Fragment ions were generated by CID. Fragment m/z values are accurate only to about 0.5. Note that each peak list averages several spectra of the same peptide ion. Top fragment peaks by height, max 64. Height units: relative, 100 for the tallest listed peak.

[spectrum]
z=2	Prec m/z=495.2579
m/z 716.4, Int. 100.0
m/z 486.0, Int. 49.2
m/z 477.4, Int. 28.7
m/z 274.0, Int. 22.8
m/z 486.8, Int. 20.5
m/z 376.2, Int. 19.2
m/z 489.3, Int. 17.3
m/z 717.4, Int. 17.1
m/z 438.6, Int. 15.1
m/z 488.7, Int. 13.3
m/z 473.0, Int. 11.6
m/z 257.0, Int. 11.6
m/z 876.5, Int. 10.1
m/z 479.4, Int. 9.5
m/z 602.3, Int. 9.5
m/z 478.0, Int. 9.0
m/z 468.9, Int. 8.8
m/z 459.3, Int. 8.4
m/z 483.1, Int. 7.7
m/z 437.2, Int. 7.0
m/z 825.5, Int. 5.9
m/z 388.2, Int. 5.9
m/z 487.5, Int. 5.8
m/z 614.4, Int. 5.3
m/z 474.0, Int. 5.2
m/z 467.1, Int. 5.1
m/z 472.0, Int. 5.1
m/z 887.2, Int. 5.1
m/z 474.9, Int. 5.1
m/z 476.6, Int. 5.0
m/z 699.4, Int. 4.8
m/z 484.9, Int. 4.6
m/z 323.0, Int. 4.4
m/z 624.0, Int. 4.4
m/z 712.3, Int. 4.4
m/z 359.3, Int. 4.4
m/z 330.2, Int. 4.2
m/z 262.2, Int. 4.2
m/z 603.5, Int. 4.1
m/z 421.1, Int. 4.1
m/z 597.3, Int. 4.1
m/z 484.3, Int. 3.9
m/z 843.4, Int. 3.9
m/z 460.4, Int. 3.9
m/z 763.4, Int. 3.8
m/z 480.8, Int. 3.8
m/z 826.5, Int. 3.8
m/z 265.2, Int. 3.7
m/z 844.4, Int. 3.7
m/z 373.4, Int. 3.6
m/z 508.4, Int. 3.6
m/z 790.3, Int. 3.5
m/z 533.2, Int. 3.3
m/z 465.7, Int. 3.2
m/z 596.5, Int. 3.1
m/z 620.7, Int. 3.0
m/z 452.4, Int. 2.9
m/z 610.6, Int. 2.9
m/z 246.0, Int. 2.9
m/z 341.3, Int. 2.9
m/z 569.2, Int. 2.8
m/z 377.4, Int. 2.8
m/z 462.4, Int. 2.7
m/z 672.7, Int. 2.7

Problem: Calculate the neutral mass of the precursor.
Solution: 988.501 Da, obtained as 2 × (m/z − 1.00728).

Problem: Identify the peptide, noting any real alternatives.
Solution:
1. LC(cam)NLLNDK (99%)

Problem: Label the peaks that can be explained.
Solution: 262.2 -> y2; 376.2 -> y3; 489.3 -> y4; 602.3 -> y5; 716.4 -> y6; 876.5 -> y7; 438.6 -> y7++; 274.0 -> b2; 388.2 -> b3; 614.4 -> b5; 843.4 -> b7; 699.4 -> y6-NH3; 597.3 -> b5-NH3; 825.5 -> b7-H2O; 486.0 -> p-H2O++; 377.4 -> y3 M+1; 717.4 -> y6 M+1; 826.5 -> b7-H2O M+1

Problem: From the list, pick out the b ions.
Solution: b2, b3, b5 and b7.

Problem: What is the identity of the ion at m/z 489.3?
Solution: m/z 489.3 corresponds to y4, i.e. the last 4 residues (LNDK), charge 1+.

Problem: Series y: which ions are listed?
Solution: y2, y3, y4, y5, y6 and y7.

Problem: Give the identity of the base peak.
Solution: At m/z 716.4 the ion is y6, which denotes the last 6 residues (NLLNDK), charge 1+.